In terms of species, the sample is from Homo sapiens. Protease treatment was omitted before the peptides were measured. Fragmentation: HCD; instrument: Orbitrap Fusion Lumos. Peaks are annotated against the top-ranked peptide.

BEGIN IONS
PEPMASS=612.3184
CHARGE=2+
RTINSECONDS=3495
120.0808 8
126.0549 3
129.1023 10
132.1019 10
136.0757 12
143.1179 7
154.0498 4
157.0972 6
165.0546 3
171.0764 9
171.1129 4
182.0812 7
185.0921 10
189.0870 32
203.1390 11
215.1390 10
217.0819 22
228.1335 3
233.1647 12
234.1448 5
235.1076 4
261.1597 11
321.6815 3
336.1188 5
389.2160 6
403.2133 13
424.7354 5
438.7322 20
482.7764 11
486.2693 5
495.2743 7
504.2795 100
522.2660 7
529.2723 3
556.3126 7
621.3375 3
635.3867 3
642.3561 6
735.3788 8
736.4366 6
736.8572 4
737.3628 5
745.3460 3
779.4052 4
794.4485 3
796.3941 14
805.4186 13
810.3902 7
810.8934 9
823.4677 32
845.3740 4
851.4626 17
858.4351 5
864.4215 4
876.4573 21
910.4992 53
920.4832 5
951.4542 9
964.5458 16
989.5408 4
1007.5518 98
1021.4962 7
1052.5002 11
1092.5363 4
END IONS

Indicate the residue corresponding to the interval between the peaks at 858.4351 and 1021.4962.
Here the gap is 163.0611, a match for tyrosine (Y) with its residue mass of 163.0633.

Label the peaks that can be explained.
132.1019  y1+
136.0757  Imm-Y
157.0972  PS-CO internal
185.0921  PS internal
189.0870  a2+
203.1390  y2+
217.0819  b2+
235.1076  YA internal
495.2743  y9-H2O++
504.2795  y9++
529.2723  PSSTR internal
635.3867  y5+
642.3561  PSSTRI internal
736.4366  y6+
745.3460  b7+
823.4677  y7+
858.4351  b8+
910.4992  y8+
989.5408  y9-H2O+
1007.5518  y9+
1021.4962  b9+
1092.5363  b10+

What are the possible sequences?
SEPSSTRIYAI
Match confidence: confident
Likely also present: GITSENVAERF/2 at m/z 611.81, with b2+ 171.1129, y4+ 522.2660, y5+ 621.3375, y6+ 735.3788, y7+ 864.4215, y8+ 951.4542, y9+ 1052.5002